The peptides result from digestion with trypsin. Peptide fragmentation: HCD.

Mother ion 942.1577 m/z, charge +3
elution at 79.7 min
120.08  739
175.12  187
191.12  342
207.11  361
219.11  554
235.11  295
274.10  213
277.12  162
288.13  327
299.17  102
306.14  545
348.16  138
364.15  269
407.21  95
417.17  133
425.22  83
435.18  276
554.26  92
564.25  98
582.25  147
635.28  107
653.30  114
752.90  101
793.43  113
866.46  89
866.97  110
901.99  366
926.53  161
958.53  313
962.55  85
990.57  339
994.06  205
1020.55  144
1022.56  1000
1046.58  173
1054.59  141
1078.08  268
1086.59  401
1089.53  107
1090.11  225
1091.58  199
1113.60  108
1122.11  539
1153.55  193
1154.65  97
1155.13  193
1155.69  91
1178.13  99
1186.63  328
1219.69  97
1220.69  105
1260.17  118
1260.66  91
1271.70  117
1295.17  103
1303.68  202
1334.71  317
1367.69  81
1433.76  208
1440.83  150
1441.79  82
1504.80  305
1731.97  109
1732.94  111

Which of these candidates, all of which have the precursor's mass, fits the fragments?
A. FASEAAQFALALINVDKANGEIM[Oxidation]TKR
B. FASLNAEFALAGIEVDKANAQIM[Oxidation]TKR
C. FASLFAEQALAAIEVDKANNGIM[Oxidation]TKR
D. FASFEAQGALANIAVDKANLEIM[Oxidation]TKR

Selected: D, FASFEAQGALANIAVDKANLEIM[Oxidation]TKR. Number of matched b and y ions: 7 for A, 6 for B, 5 for C and 24 for D.

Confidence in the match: 99%
Interpreted peaks:
y19++ 1022.56
immonium F 120.08
b2+ 219.11
b3+ 306.14
y21++ 1122.11
y20++ 1086.59
y16++ 901.99
internal SF-CO 207.11
a2+ 191.12
y19-CH4SO++ 990.57
y22++ 1186.63
b3-H2O+ 288.13
y11+ 1334.71
y17++ 958.53
y13+ 1504.80
internal SF 235.11
internal ASFE 435.18
internal SFE 364.15
y20-NH3++ 1078.08
y21-CH4SO++ 1090.11
y12+ 1433.76
y18++ 994.06
y24++ 1303.68
y9+ 1091.58
y1+ 175.12
internal FE 277.12
y17-CH4SO++ 926.53
b5+ 582.25
y8+ 1020.55
y20-CH4SO++ 1054.59
internal FEA 348.16
y23++ 1260.17
b6+ 653.30
y6+ 793.43
y15++ iso1 866.97
y15+ 1731.97
y21-NH3++ 1113.60
b6-H2O+ 635.28
y10+ iso1 1220.69
y24-NH3++ 1295.17
internal LAN 299.17
y13++ 752.90
y22-NH3++ 1178.13
b5-H2O+ 564.25
y10+ 1219.69
a5+ 554.26
y10-CH4SO+ 1155.69
y15++ 866.46